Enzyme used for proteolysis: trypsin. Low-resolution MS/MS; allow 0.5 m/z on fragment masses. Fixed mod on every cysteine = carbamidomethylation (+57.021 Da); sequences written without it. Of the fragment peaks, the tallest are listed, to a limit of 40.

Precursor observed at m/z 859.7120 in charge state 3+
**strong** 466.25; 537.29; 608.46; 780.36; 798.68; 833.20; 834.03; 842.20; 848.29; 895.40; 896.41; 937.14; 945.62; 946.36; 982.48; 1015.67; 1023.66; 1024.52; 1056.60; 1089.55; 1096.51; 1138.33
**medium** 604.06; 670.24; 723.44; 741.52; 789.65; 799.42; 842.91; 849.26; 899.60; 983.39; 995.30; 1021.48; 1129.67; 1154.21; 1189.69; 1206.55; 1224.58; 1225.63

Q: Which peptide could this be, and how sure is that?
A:
1. EAAEMGVVNHSVEQNSDGDAAYQR	near certain, 99%

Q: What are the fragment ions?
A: y3 = 466.25; y4 = 537.29; y5 = 608.46; b7-H2O = 670.24; y6 = 723.44; b14++ = 741.52; y7 = 780.36; b15++ = 798.68; b16++ = 842.20; y8 = 895.40; b17++ = 899.60; y17++ = 945.62; y9 = 982.48; y9 13C = 983.39; y18++ = 995.30; y19++ = 1023.66; b21++ = 1056.60; y10 = 1096.51; b22++ = 1138.33; y11-H2O or b12-H2O = 1206.55; y11 or b12 = 1224.58

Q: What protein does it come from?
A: Methylglutaconyl-CoA hydratase, mitochondrial (A0A8W8M5C1), residues 213 to 236 (shared; other genes: 6).

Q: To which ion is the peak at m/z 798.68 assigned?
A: The ion b15++ gives the peak at m/z 798.68; it corresponds to the first 15 residues (EAAEMGVVNHSVEQN), charge 2+.

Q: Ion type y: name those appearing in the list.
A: y3, y4, y5, y6, y7, y8, y9, y10, y17, y18 and y19.

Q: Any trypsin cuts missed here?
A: Zero missed sites.